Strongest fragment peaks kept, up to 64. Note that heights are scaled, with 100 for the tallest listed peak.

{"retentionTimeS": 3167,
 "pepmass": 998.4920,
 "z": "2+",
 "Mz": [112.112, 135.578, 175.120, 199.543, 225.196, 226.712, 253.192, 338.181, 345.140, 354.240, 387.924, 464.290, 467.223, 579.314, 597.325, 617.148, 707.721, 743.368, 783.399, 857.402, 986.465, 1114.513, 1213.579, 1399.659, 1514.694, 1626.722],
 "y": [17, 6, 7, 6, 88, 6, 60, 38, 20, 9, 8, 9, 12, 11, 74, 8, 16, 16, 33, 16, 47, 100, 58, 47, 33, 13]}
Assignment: [Carbamyl]-LLTQHFVQENYLEYR, fairly high
Mods: carbamylation on the N-terminus
Monoisotopic mass: 1994.9850 Da
Error: -7.8 ppm
Bond coverage: 8 of 14
From protein: Melanoma-associated antigen 3 (MAGEA3, P43357)
Position in protein: 245-259
Organism: Homo sapiens
Order not fixed by the main ion series: L1-F6, Y11-L12
Fragment assignments:
mz,ion
175.12,y1
338.18,y2
467.22,y3
743.37,y5
857.40,y6
986.47,y7
1114.51,y8
1213.58,y9
1399.66,b11-NH3

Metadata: Species of origin: Homo sapiens. Protease for the digest: trypsin. Fragment ions were generated by HCD.